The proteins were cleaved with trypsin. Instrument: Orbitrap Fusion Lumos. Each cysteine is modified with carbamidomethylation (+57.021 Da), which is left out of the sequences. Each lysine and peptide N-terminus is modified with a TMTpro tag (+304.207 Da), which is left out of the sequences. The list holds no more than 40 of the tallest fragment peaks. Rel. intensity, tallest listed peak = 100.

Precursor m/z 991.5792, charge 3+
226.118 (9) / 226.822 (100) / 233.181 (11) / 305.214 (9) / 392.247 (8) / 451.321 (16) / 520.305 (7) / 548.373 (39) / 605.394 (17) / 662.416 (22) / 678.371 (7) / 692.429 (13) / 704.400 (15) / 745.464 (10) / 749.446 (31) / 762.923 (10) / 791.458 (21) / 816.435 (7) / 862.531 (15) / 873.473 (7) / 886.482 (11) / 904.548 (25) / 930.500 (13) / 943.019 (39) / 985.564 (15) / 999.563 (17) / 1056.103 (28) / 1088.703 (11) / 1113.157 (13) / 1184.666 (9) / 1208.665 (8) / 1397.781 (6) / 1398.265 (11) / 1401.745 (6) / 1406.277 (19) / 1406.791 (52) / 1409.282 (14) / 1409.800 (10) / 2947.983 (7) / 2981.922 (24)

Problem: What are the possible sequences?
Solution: RQDLVYEKEDLLISGPGK 98%

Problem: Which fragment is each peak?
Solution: {"intact tag": 305.214, "y1": 451.321, "y3": 605.394, "y4": 662.416, "b3": 704.400, "y5": 749.446, "y6": 862.531, "b10²⁺": 943.019, "b11²⁺": 999.563, "b12²⁺": 1056.103, "y8": 1088.703, "b15²⁺": 1184.666, "b7": 1208.665}

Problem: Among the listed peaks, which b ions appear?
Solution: b3, b7, b10, b11, b12 and b15.

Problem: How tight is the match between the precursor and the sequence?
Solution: Since the calculated m/z is 991.5794, the error works out to -0.2 ppm.

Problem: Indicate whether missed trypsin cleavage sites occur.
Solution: The missed-cleavage count is 2, with no cut after R1 and K8.